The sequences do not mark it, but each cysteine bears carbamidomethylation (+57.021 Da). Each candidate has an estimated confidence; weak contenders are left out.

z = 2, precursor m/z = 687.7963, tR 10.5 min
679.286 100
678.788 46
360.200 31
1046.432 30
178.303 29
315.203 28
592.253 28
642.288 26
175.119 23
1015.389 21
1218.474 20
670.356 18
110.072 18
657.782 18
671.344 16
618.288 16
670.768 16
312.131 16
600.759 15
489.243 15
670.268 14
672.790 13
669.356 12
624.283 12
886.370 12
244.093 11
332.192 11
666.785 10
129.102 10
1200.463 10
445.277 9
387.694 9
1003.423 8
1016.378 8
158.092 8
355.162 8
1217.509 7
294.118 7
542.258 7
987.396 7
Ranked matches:
- SSHCQ(deam)REEAGGR 99%
Mods: deamidation on Q5 | Elemental formula: C51H83N21O22S | Mass error: +2.8 ppm | Matched intensity: 55% | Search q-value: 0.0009 | Protein: Insulin receptor (INSR, P06213) | Position in protein: 1332-1343 | Protein's organism: Homo sapiens | Precursor neutral mass: 1373.578 Da | Residues whose order the peaks leave open: C4-Q5, A9-G11
Ion assignments:
679.286	precursor-NH3(2+)
678.788	precursor-H2O(2+)
360.200	y4
1046.432	y9-NH3
592.253	y10-NH3(2+)
175.119	y1
1015.389	b8
110.072	immonium H
618.288	y6
312.131	b3
600.759	y10(2+)
489.243	y5
1200.463	b11
387.694	y7(2+)
158.092	y1-NH3
294.118	b3-H2O
987.396	a8

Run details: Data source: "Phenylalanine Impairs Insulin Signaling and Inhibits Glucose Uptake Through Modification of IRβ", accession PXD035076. The sample under study is from Homo sapiens. Sample details: strain: HepG2; material: cells; genotype: ectopic expression of FLAG-tagged insulin receptor; extract: anti-FLAG immunoprecipitation of insulin receptor, on-bead trypsin digest. Digestion: trypsin. The mass spectrometer used was Orbitrap Fusion Lumos, with HCD as the fragmentation method.